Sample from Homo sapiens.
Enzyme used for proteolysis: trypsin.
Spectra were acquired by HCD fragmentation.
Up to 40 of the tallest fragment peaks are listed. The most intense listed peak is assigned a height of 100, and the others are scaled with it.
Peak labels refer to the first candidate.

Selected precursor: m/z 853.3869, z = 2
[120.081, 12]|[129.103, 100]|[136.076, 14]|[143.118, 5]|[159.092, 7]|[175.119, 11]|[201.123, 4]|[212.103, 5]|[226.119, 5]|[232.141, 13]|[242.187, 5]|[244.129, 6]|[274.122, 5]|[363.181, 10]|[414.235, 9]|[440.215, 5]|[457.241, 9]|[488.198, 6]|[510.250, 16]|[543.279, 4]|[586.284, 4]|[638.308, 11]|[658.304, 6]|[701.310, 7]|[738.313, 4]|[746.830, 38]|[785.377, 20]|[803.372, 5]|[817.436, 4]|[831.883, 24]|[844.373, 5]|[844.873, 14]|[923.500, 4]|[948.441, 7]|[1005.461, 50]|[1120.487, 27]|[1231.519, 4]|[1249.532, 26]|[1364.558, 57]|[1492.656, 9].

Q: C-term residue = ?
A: Arginine, written R.

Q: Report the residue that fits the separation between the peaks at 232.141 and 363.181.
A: They sit 131.040 apart, and that matches methionine (M) (residue mass 131.040).

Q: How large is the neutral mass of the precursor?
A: M = (m/z − 1.00728) × 2 = 1704.759 Da.

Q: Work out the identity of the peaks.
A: 175.119 [y1] | 232.141 [y2] | 363.181 [y3] | 510.250 [y4] | 638.308 [y5] | 785.377 [y6] | 948.441 [y7] | 1005.461 [y8] | 1120.487 [y9] | 1249.532 [y10] | 1364.558 [y11] | 1492.656 [y12] | 746.830 [y12++] | 803.372 [y13++] | 457.241 [b4] | 586.284 [b5] | 701.310 [b6] | 1231.519 [y10-H2O] | 738.313 [y12-NH3++] | 440.215 [b4-NH3] | 844.373 [parent-H2O++] | 844.873 [parent-NH3++] | 242.187 [internal-IK] | 244.129 [internal-KD] | 488.198 [internal-KDED] | 120.081 [immonium F] | 136.076 [immonium Y]

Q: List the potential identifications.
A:
- (+43.01)-GIKDEDGYFQFMGR (secure, 99%)

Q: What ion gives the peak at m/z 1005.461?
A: m/z 1005.461 is y8: the last 8 residues (GYFQFMGR), charge 1+.

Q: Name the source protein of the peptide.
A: Acyl-coenzyme A synthetase ACSM2A, mitochondrial (ACSM2A, Q08AH3), residues 448 to 461; number of other genes with the same peptide: 1.

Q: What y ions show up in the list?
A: y1, y2, y3, y4, y5, y6, y7, y8, y9, y10, y11, y12 and y13.